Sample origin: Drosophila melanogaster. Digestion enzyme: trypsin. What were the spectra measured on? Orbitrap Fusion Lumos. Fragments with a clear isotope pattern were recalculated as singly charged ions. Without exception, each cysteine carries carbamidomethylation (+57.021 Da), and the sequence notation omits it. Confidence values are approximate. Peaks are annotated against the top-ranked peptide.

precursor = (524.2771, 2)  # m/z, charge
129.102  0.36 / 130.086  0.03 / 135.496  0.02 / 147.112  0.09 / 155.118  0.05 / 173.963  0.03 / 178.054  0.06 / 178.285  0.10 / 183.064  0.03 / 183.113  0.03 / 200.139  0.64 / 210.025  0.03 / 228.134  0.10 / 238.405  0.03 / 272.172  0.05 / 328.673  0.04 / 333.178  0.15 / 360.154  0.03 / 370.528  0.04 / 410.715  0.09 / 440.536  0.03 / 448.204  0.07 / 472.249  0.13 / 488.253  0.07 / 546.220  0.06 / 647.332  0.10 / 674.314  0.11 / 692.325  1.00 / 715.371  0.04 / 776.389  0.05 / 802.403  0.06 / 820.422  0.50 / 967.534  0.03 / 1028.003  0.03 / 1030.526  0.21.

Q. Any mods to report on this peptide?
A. No, none.

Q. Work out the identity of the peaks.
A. y1+ at 147.112, y3+ at 333.178, y4+ at 448.204, y6+ at 692.325, y7+ at 820.422, y7++ at 410.715, b2+ at 228.134, b6+ at 715.371, y1-H2O+ at 129.102, y1-NH3+ at 130.086, y6-H2O+ at 674.314, y7-H2O+ at 802.403, a2+ at 200.139, PFD internal at 360.154, KPFD internal at 488.253, PFDGE internal at 546.220

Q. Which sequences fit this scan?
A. NIKPFDGEK
Assignment confidence: 95%
Other contenders: none

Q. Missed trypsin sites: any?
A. There are none.

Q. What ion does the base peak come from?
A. The signal at m/z 692.325 is annotated y6+: the last 6 residues (PFDGEK), charge 1+.

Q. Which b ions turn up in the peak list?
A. b2 and b6.